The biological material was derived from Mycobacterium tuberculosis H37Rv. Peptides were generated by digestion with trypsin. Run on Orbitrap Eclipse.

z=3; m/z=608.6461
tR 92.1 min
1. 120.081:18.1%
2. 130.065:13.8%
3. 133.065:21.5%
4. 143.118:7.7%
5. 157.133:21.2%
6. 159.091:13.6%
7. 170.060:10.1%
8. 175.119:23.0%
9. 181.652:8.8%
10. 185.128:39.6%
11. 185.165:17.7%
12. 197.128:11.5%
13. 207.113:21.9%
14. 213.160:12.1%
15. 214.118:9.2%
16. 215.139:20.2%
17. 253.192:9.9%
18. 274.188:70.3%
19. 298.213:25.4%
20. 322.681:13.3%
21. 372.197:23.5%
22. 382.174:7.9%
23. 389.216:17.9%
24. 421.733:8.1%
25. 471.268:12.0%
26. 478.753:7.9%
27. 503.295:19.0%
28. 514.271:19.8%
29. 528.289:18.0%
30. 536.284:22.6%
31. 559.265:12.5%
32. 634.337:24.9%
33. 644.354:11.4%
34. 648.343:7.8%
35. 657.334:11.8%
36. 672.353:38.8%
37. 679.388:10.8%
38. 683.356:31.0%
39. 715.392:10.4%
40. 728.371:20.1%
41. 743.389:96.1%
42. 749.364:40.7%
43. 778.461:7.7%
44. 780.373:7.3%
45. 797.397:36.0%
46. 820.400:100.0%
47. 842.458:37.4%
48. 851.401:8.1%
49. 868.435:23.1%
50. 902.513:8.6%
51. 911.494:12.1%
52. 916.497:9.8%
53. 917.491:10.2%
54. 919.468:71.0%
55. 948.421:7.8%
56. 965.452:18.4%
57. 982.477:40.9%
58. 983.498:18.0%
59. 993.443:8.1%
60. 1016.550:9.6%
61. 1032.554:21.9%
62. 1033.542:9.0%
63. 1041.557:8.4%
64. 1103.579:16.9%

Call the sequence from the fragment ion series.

Taking the precursor at m/z 608.6461 with its charge of 3+, we get a neutral mass of 1822.916 Da.

We read the y series from the C-terminus, starting from water plus a proton (19.018):
y1 175.119: +156.101 = R
y2 274.188: +99.069 = V
y3 389.216: +115.028 = D
y4 536.284: +147.068 = F
y5 683.356: +147.072 = F
y6 797.397: +114.041 = N
y7 868.435: +71.038 = A
y8 982.477: +114.042 = N
End of the y ladder to MH+: 841.45 = an unread stretch

With a proton (1.007) as the starting point, the b ladder from the N-terminus reads:
b? 559.265: +558.258 = an unread stretch
b? 672.353: +113.088 = L/I
b? 743.389: +71.036 = A
b? 842.458: +99.069 = V

Result: [558.258 Da]LAVNANFFDVR, incomplete where a mass is shown. Read L as L or I.

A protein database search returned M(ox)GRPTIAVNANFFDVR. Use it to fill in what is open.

M(ox)GRPT accounts for the 558.258 gap (calc. 558.258).
Calculated mass 1822.915 Da; observed 1822.916 Da.

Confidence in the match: 0.99
Ion assignments:
175.119 y1
274.188 y2
389.216 y3
536.284 y4
683.356 y5
797.397 y6
868.435 y7
982.477 y8
559.265 b5
672.353 b6
743.389 b7
372.197 b7++
842.458 b8
421.733 b8++
478.753 b9++
514.271 b10++
780.373 y6-NH3
851.401 y7-NH3
965.452 y8-NH3
679.388 b7-CH4SO
778.461 b8-CH4SO
644.354 a6
715.392 a7
197.128 int. TI-H2O
214.118 int. VN
215.139 int. TI
120.081 imm F
Probable co-eluting peptide: LAIVADMGSLAR/2 at m/z 608.84, with b2 185.128, b3 298.213, y5 503.295, y6 634.337, y7 749.364, y8 820.400, y9 919.468, y10 1032.554